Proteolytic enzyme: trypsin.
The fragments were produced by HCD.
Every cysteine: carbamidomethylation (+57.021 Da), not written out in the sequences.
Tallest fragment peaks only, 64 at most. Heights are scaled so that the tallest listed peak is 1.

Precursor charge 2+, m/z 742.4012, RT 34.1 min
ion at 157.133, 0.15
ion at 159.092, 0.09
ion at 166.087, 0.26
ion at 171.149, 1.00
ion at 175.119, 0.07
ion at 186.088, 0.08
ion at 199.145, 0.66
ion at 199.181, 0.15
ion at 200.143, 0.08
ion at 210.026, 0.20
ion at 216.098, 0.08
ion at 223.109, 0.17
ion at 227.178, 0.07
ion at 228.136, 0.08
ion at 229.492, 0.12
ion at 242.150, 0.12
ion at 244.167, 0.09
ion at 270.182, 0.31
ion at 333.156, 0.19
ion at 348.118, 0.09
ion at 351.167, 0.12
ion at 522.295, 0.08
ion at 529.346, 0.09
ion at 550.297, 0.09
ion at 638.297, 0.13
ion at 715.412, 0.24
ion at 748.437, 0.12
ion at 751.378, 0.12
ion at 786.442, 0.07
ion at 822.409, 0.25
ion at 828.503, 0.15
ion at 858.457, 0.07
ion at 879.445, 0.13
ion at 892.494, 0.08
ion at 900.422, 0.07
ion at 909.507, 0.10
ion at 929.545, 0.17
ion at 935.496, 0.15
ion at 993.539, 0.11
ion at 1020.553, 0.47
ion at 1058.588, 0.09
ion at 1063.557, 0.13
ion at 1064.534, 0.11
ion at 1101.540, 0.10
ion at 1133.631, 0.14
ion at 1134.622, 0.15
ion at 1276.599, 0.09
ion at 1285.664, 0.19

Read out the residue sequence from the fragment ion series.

From precursor m/z 742.4012 and charge 2+, the neutral mass comes to 1482.788 Da.

Reading from the C-terminal end, the y series starts at water plus a proton (19.018):
y1 166.087: +147.069 = F
y2 223.109: +57.022 = G
y3 351.167: +128.058 = Q
y? 1101.540: +750.373 = a gap (residues unknown)
y? 1285.664: +184.124 = maybe A + L/I; order not shown
Mass difference, last y ion to MH+: 198.13 = tentatively V + V

Reading the b ions from the N-terminus, with a proton (1.007) as the start:
b2 199.145: +198.138 = tentatively V + V
b3 270.182: +71.037 = A
b? 748.437: +478.255 = a gap (residues unknown)
b? 892.494: +144.057 = maybe G + S; order not shown
b? 1020.553: +128.059 = Q
b? 1133.631: +113.078 = L/I
Mass difference, last b ion to MH+ minus H2O: 332.15 = a gap (residues unknown)

Joining the ladders at b 270.182 and y 1101.540: 113.08 = L/I
Joining the ladders at b 748.437 and y 1101.540: 365.17 = a gap (residues unknown)

Sequence with mass gaps: <gap 198.138>AL<gap 365.17><gap 144.057>QLQGF. Mass does not tell L from I, so L stands for either.

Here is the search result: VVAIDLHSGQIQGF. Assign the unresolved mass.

198.138 Da is VV, whose residues add up to 198.137.
365.17 Da is DLH, whose residues add up to 365.170.
144.057 Da is SG, whose residues add up to 144.053.
The whole peptide comes to 1482.783 Da, against 1482.788 measured.

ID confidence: secure
Peak assignments:
166.087,y1
171.149,a2
186.088,internal GQ
199.145,b2
223.109,y2
242.150,internal QI
270.182,b3
333.156,y3-18
351.167,y3
748.437,b7
892.494,b9
1020.553,b10
1101.540,y10
1133.631,b11
1285.664,y12